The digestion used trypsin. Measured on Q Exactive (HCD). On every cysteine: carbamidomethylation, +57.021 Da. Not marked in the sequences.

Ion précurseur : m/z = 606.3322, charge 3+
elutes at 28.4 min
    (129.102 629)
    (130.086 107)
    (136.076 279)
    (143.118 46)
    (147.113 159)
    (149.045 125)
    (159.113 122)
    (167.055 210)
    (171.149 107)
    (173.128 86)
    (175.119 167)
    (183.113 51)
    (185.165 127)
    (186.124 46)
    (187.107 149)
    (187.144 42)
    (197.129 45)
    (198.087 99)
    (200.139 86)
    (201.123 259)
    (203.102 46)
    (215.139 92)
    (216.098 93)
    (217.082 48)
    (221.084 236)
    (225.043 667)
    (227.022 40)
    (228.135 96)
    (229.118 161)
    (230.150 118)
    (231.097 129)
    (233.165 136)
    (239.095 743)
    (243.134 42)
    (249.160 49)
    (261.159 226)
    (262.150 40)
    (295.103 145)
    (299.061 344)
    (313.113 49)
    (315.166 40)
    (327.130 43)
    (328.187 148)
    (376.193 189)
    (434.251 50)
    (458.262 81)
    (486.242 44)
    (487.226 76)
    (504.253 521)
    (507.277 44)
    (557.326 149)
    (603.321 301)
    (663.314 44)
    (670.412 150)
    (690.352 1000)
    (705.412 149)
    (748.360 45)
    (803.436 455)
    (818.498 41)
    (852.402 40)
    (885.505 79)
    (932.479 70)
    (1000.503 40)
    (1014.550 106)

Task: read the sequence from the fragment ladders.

Charge 3+ and m/z 606.3322 put the neutral mass of the precursor at 1815.975 Da.

The y ions, taken from the C-terminus, build up from water plus a proton (19.018):
y1 175.119: +156.101 = R
y2 262.150: +87.031 = S
y3 376.193: +114.043 = N
y4 504.253: +128.060 = Q
y5 603.321: +99.068 = V
y6 690.352: +87.031 = S
y7 803.436: +113.084 = L/I
y8 932.479: +129.043 = E
Last y ion to whole peptide (MH+): 884.50 = an unread stretch

Take a proton (1.007) as the start and read the b series from the N-terminus:
b2 230.150: +229.143 = a mass that would fit K + T
b4 458.262: +228.112 = a mass that would fit D + L/I, or E + V, or M + P
b5 557.326: +99.064 = V
b6 670.412: +113.086 = L/I
b8 885.505: +215.093 = a mass that would fit N + T, or Q + S
b9 1014.550: +129.045 = E

That gives [gap 229.143][gap 228.112]VL[gap 215.093]ELSVQNSR; these steps do not settle the rest. Each L may be isoleucine.

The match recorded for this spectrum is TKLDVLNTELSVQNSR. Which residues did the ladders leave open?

229.143 = TK (calculated 229.143)
228.112 = LD (calculated 228.111)
215.093 = NT (calculated 215.091)
Whole peptide: calculated 1815.969 Da, measured 1815.975.

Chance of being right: 0.99
Assignments: 175.119 y1; 230.150 b2; 262.150 y2; 315.166 internal SVQ; 328.187 internal LDV; 376.193 y3; 434.251 b8-H2O++; 458.262 b4; 486.242 y4-H2O; 487.226 y4-NH3; 504.253 y4; 557.326 b5; 603.321 y5; 670.412 b6; 690.352 y6; 803.436 y7; 885.505 b8; 932.479 y8; 1014.550 b9